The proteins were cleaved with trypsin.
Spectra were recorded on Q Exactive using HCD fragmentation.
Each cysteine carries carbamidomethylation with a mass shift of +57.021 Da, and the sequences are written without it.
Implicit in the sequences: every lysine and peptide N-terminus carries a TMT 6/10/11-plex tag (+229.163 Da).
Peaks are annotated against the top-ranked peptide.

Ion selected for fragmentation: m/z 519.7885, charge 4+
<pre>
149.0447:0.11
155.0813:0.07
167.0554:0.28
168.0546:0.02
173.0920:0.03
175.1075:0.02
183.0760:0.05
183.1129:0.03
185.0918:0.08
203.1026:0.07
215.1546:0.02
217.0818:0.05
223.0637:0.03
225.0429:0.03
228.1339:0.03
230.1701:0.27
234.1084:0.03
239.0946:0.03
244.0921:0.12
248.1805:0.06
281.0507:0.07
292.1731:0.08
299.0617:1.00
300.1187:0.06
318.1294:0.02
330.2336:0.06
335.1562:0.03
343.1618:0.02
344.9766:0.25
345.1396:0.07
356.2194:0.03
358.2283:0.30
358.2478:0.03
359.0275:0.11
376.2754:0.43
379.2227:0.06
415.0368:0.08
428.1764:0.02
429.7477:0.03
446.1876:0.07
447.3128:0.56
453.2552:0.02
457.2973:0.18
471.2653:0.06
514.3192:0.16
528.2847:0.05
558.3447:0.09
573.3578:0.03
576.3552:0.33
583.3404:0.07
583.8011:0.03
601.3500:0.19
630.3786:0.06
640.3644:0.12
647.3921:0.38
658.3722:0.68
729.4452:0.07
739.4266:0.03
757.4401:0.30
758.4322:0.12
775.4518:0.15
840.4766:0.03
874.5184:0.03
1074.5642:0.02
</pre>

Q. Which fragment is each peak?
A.
376.2754 y1 +K
447.3128 y2 +A
576.3552 y3 +E
647.3921 y4 +A
775.4518 y5 +Q
874.5184 y6 +V
358.2283 b1 +Q
457.2973 b2 +V
514.3192 b3 +G
601.3500 b4 +S
658.3722 b5 +G
757.4401 b6 +V
1074.5642 b9 +TTD
558.3447 y3-H2O
379.2227 y5-H2O^2+
583.3404 b4-H2O
640.3644 b5-H2O
739.4266 b6-H2O
840.4766 b7-H2O
330.2336 a1
573.3578 a4
630.3786 a5
729.4452 a6
175.1075 TT-CO internal
185.0918 TT-H2O internal
203.1026 TT internal
217.0818 TD internal
228.1339 QV internal
244.0921 DQ internal
300.1187 TTD-H2O internal
318.1294 TTD internal
343.1618 DQV internal
345.1396 TDQ internal
446.1876 TTDQ internal
230.1701 tag ion

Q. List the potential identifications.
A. QVGSGVTTDQVQAEAK (near certain)

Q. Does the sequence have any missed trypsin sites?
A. No missed sites.

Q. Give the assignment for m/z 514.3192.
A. The ion observed at m/z 514.3192 is b3. It represents the first 3 residues (QVG), charge 1+.

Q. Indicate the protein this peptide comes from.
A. Immunoglobulin heavy constant mu (IGHM, P01871), residues 154 to 169 (shared; other genes: 1).

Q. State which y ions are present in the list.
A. y1, y2, y3, y4, y5 and y6.